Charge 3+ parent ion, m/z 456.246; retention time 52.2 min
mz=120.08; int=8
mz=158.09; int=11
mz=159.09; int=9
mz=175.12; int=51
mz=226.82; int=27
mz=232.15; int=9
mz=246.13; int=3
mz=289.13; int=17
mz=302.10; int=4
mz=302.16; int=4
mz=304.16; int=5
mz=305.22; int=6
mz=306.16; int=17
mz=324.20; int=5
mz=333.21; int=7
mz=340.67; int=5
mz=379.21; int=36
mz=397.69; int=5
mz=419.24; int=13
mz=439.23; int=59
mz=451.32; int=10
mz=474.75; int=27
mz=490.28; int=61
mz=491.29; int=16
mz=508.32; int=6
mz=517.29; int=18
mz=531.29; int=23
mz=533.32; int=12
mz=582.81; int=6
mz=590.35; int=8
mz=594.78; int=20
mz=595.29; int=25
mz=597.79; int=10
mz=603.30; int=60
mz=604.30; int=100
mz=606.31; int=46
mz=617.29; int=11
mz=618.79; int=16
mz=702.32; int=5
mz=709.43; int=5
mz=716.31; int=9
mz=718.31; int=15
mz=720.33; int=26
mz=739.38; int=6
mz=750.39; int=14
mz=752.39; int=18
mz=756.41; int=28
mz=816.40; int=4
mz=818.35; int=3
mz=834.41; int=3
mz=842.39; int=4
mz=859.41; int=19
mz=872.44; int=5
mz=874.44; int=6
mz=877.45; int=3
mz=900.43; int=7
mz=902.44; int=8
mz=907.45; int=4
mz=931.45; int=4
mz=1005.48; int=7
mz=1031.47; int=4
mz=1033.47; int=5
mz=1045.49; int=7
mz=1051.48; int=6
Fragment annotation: 175.12 (y1), 306.16 (y2), 419.24 (y3), 490.28 (y4), 720.33 (y6), 491.29 (b1), 324.20 (b2++), 877.45 (b4), 439.23 (b4++), 474.75 (b5++), 531.29 (b6++), 158.09 (y1-NH3), 289.13 (y2-NH3), 702.32 (y6-H2O), 859.41 (y7-NH3), 302.10 (internal DDA), 159.09 (W immonium), 305.22 (tag ion)
Best candidate: [+304.2071]-WRDDAIMR
How sure: confident
Next best: n/a
Modified residues: a TMTpro tag on the N-terminus
Calculated mass: 1365.7148 Da
Intensity explained: 37%
Cleavages seen: 6 of 7
Observed mass: 1365.716 Da

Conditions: Digest: trypsin. Instrument of acquisition: Orbitrap Fusion Lumos.